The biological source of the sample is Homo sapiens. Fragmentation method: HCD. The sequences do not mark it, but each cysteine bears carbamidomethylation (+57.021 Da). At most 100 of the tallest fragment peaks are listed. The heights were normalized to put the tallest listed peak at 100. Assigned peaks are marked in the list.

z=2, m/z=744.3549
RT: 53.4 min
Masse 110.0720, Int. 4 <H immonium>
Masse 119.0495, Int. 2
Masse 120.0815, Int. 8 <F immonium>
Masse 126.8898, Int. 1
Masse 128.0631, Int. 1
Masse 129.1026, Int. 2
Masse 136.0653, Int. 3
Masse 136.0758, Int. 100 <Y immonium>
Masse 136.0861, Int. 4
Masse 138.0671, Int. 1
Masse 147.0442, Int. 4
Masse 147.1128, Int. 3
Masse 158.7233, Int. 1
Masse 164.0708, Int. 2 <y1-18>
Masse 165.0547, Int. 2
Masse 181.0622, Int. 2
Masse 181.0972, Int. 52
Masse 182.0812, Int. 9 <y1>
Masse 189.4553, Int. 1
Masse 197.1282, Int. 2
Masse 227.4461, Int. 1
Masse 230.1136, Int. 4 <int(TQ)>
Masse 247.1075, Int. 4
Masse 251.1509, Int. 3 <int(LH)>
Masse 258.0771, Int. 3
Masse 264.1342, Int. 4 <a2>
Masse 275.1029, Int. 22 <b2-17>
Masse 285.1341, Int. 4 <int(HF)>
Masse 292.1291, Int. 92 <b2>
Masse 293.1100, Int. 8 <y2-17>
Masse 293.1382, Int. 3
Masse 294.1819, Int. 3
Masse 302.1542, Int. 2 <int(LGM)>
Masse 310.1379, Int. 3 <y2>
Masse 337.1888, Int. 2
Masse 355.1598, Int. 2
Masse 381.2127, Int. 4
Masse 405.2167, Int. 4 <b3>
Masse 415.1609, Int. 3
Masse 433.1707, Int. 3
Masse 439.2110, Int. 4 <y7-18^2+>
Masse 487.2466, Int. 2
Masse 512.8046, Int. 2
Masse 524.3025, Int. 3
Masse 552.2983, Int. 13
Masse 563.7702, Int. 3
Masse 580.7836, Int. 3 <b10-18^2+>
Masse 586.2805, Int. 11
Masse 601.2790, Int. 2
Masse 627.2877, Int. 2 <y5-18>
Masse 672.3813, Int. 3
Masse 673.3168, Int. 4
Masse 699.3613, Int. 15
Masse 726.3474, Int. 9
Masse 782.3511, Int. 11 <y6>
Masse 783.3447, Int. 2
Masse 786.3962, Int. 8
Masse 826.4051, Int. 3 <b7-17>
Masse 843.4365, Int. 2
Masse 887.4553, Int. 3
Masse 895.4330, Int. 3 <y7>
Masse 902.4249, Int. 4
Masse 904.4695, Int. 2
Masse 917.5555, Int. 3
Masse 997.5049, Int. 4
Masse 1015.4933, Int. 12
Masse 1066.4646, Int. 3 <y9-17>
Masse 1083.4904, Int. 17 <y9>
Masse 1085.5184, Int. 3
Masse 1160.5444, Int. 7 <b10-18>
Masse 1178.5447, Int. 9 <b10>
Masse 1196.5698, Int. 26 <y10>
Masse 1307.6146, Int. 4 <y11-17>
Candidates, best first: {"YQLGMLHFSTQY": 0.99}
Mods: none
Elemental formula: C69H98N16O19S
Explained intensity: 62%
Bond coverage: 6 of 11
Species: Homo sapiens
Residues the ladder does not order: Y1-Q2, G4-M5, H7-T10